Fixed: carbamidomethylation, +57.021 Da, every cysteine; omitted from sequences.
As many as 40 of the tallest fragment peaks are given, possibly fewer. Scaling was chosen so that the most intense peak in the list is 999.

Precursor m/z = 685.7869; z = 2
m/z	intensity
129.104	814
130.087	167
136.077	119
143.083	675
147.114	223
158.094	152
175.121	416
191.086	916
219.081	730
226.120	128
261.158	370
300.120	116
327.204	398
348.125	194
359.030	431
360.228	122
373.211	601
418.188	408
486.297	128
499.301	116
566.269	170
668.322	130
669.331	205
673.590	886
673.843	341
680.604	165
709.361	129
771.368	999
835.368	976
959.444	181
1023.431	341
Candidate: SMESTPM[+15.9949]DASGNK
Match confidence: 90%
Mass error: +7.5 ppm
Intensity explained: 51%
Protein: ATP-dependent 6-phosphofructokinase 7 (PFK7, Q9C5J7)
Residues: 329-341
Taxon: Arabidopsis thaliana
Precursor neutral mass: 1369.559 Da
Residues whose order the peaks leave open: S1-M2, S4-T5, P6-G11
Fragment matches: y(1) 147.114, y(2) 261.158, y(8) 835.368, y(8)^2 418.188, b(2) 219.081, b(3) 348.125, y(1)-H2O 129.104, y(1)-NH3 130.087, y(8)-CH4SO 771.368, y(10)-CH4SO 959.444, a(2) 191.086

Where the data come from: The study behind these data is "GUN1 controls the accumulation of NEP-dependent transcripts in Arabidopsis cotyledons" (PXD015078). The sample was taken from Arabidopsis thaliana. The sample: strain: Col-0; genotype: wild type; material: seedlings (cotyledons); treatment: lincomycin; time: 6 days after sowing; extract: soluble protein fraction. Enzymatic digestion was performed using trypsin. Source instrument: Q Exactive.